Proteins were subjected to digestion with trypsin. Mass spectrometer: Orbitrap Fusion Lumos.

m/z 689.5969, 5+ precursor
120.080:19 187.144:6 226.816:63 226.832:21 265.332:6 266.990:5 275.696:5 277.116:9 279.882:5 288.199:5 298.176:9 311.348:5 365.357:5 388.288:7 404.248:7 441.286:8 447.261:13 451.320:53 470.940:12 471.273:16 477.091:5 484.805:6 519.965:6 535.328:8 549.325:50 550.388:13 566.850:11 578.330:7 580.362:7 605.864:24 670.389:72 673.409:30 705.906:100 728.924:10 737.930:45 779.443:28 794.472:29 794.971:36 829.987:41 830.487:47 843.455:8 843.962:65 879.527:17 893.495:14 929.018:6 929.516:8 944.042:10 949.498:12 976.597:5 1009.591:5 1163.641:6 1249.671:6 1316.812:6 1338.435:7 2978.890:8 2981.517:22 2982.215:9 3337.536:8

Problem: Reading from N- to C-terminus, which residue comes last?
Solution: Lysine (K)

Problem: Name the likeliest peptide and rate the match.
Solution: [TMTpro]-SGK[TMTpro]SELEAFEVALENVRPTVEVK[TMTpro], confident, 99%

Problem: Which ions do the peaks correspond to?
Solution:
imm F: 120.080
y2 2+: 275.696
FE internal: 277.116
PTV internal: 298.176
b3 2+: 441.286
y1: 451.320
b4 2+: 484.805
b5 2+: 549.325
y2: 550.388
y7 2+: 566.850
b6 2+: 605.864
b7 2+: 670.389
y9 2+: 673.409
b8 2+: 705.906
y10-H2O 2+: 728.924
y10 2+: 737.930
b9 2+: 779.443
y11 2+: 794.472
y11 2+ isotope: 794.971
y12 2+: 829.987
y12 2+ isotope: 830.487
b10 2+: 843.962
y13 2+: 879.527
b11 2+: 893.495
b12 2+: 929.018
b12 2+ isotope: 929.516
y14 2+: 944.042
y6: 976.597

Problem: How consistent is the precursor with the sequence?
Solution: Theory gives m/z 689.5971; the error is then -0.3 ppm.

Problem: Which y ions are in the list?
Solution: y1, y2, y6, y7, y9, y10, y11, y12, y13 and y14.

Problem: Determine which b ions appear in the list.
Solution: b3, b4, b5, b6, b7, b8, b9, b10, b11 and b12.

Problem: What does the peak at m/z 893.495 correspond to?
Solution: The identity of the m/z 893.495 peak is b11 2+: the first 11 residues (SGKSELEAFEV), charge 2+.